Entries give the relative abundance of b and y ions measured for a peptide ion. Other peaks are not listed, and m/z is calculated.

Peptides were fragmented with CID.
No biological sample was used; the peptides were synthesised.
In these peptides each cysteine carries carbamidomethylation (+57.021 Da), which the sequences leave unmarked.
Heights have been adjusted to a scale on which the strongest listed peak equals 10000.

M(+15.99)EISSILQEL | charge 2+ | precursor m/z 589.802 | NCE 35
- m=261.145 h=2550 = y2
- m=277.085 h=392 = b2
- m=389.203 h=4315 = y3
- m=390.169 h=2747 = b3
- m=477.201 h=2943 = b4
- m=502.287 h=10000 = y4
- m=564.233 h=588 = b5
- m=615.371 h=981 = y5
- m=677.317 h=8630 = b6
- m=702.403 h=981 = y6
- m=789.435 h=1570 = y7
- m=790.401 h=6868 = b7
- m=918.460 h=6671 = b8
- m=1047.503 h=3726 = b9

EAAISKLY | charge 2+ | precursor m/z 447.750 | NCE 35
- m=182.081 h=1899 = y1
- m=201.087 h=300 = b2
- m=272.124 h=300 = b3
- m=295.165 h=400 = y2
- m=312.192 h=300 = y5++
- m=347.710 h=500 = y6++
- m=357.213 h=200 = b7++
- m=385.208 h=300 = b4
- m=423.260 h=1700 = y3
- m=510.292 h=10000 = y4
- m=600.335 h=100 = b6
- m=623.376 h=1100 = y5
- m=694.413 h=800 = y6
- m=713.419 h=600 = b7

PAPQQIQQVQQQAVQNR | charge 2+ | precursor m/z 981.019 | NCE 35
- m=289.162 h=161 = y2
- m=394.208 h=323 = b4
- m=417.220 h=2742 = y3
- m=486.254 h=968 = y8++
- m=516.289 h=4517 = y4
- m=522.267 h=1290 = b5
- m=535.789 h=323 = y9++
- m=587.326 h=3547 = y5
- m=599.818 h=968 = y10++
- m=635.351 h=2097 = b6
- m=663.847 h=484 = y11++
- m=715.385 h=5000 = y6
- m=720.389 h=968 = y12++
- m=763.410 h=2097 = b7
- m=784.419 h=1290 = y13++
- m=843.443 h=3708 = y7
- m=848.448 h=2581 = y14++
- m=891.468 h=2419 = b8
- m=896.974 h=8872 = y15++
- m=932.493 h=1774 = y16++
- m=971.502 h=10000 = y8
- m=990.537 h=1290 = b9
- m=1070.570 h=3225 = y9
- m=1118.595 h=1129 = b10
- m=1198.629 h=4678 = y10
- m=1246.654 h=1936 = b11
- m=1326.687 h=4355 = y11
- m=1374.712 h=1451 = b12
- m=1439.771 h=2581 = y12
- m=1445.750 h=1613 = b13
- m=1544.818 h=2097 = b14
- m=1567.830 h=2258 = y13
- m=1672.877 h=323 = b15

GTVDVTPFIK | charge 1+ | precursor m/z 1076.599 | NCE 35
- m=373.172 h=100 = b4
- m=407.265 h=300 = y3
- m=472.240 h=100 = b5
- m=504.318 h=10000 = y4
- m=573.288 h=400 = b6
- m=605.366 h=2000 = y5
- m=670.341 h=200 = b7
- m=704.434 h=2900 = y6
- m=817.409 h=400 = b8
- m=819.461 h=900 = y7
- m=918.529 h=400 = y8
- m=930.493 h=1100 = b9

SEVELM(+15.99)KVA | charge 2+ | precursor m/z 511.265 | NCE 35
- m=189.123 h=300 = y2
- m=217.082 h=800 = b2
- m=316.150 h=300 = b3
- m=317.218 h=300 = y3
- m=403.228 h=300 = y7++
- m=417.207 h=1400 = b7++
- m=445.193 h=300 = b4
- m=464.254 h=300 = y4
- m=466.742 h=10000 = b8++
- m=467.749 h=1000 = y8++
- m=558.277 h=200 = b5
- m=577.338 h=300 = y5
- m=705.312 h=400 = b6
- m=706.380 h=700 = y6
- m=805.449 h=800 = y7
- m=833.407 h=1300 = b7
- m=932.476 h=200 = b8

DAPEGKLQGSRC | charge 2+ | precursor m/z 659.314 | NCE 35
- m=284.124 h=200 = b3
- m=335.150 h=100 = y2
- m=413.167 h=200 = b4
- m=422.182 h=200 = y3
- m=453.235 h=900 = y8++
- m=479.203 h=1200 = y4
- m=517.756 h=200 = y9++
- m=566.282 h=10000 = y10++
- m=570.294 h=900 = b11++
- m=598.283 h=100 = b6
- m=601.801 h=5801 = y11++
- m=607.262 h=1200 = y5
- m=711.367 h=400 = b7
- m=720.346 h=2000 = y6
- m=839.426 h=300 = b8
- m=848.441 h=300 = y7
- m=905.462 h=1200 = y8
- m=1034.505 h=300 = y9
- m=1131.557 h=300 = y10

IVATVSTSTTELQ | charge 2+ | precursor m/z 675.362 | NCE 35
- m=213.160 h=200 = b2
- m=260.160 h=1200 = y2
- m=284.197 h=400 = b3
- m=385.245 h=700 = b4
- m=389.203 h=300 = y3
- m=484.313 h=3601 = b5
- m=490.251 h=800 = y4
- m=571.345 h=900 = b6
- m=591.298 h=1400 = y5
- m=759.425 h=400 = b8
- m=779.378 h=1200 = y7
- m=860.472 h=400 = b9
- m=866.410 h=10000 = y8
- m=961.520 h=500 = b10
- m=965.479 h=900 = y9
- m=1066.526 h=900 = y10
- m=1090.563 h=2100 = b11
- m=1137.563 h=200 = y11
- m=1203.647 h=6899 = b12